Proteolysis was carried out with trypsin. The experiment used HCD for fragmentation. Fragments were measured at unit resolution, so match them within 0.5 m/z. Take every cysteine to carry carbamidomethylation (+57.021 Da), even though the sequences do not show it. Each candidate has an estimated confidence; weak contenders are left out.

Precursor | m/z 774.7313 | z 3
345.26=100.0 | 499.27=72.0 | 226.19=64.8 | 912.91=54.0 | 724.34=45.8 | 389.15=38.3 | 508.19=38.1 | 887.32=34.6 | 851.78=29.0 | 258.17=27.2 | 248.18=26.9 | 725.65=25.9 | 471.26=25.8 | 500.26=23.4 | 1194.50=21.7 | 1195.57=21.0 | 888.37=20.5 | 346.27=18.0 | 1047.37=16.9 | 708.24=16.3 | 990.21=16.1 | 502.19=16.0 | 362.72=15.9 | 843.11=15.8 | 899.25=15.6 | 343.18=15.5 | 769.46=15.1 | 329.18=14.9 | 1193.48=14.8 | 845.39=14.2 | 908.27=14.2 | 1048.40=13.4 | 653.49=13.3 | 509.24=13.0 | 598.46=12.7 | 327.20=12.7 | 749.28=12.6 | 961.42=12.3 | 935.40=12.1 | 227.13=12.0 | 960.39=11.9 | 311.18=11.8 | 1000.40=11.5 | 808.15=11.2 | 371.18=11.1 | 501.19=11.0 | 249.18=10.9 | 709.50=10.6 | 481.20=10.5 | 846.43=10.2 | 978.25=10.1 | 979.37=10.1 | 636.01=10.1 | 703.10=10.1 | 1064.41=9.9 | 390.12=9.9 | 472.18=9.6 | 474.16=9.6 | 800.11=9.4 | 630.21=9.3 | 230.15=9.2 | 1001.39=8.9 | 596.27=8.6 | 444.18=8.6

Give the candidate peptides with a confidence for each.
KAEGLPQYIQFSDHSIYPTK
Reliability: very strong

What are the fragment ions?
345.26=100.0 [y_3] | 499.27=72.0 [b_5] | 226.19=64.8 [unknown] | 912.91=54.0 [y_15++] | 724.34=45.8 [b_7] | 389.15=38.3 [unknown] | 508.19=38.1 [y_4] | 887.32=34.6 [b_8] | 851.78=29.0 [unknown] | 258.17=27.2 [unknown] | 248.18=26.9 [y_2] | 725.65=25.9 [unknown] | 471.26=25.8 [unknown] | 500.26=23.4 [b_5 isotope] | 1194.50=21.7 [y_10] | 1195.57=21.0 [unknown] | 888.37=20.5 [b_8 isotope] | 346.27=18.0 [unknown] | 1047.37=16.9 [y_9] | 708.24=16.3 [y_6] | 990.21=16.1 [unknown] | 502.19=16.0 [unknown] | 362.72=15.9 [b_7++] | 843.11=15.8 [unknown] | 899.25=15.6 [unknown] | 343.18=15.5 [unknown] | 769.46=15.1 [unknown] | 329.18=14.9 [b_3] | 1193.48=14.8 [unknown] | 845.39=14.2 [y_7] | 908.27=14.2 [b_16++] | 1048.40=13.4 [y_9 isotope] | 653.49=13.3 [unknown] | 509.24=13.0 [y_4 isotope] | 598.46=12.7 [unknown] | 327.20=12.7 [y_3-H2O] | 749.28=12.6 [unknown] | 961.42=12.3 [unknown] | 935.40=12.1 [unknown] | 227.13=12.0 [unknown] | 960.39=11.9 [y_8] | 311.18=11.8 [b_3-H2O or y_5++] | 1000.40=11.5 [b_9] | 808.15=11.2 [b_14++] | 371.18=11.1 [unknown] | 501.19=11.0 [unknown] | 249.18=10.9 [unknown] | 709.50=10.6 [unknown] | 481.20=10.5 [b_5-H2O or y_8++] | 846.43=10.2 [unknown] | 978.25=10.1 [unknown] | 979.37=10.1 [unknown] | 636.01=10.1 [unknown] | 703.10=10.1 [unknown] | 1064.41=9.9 [unknown] | 390.12=9.9 [unknown] | 472.18=9.6 [unknown] | 474.16=9.6 [unknown] | 800.11=9.4 [y_13++] | 630.21=9.3 [unknown] | 230.15=9.2 [y_2-H2O] | 1001.39=8.9 [b_9 isotope] | 596.27=8.6 [b_6] | 444.18=8.6 [b_8++]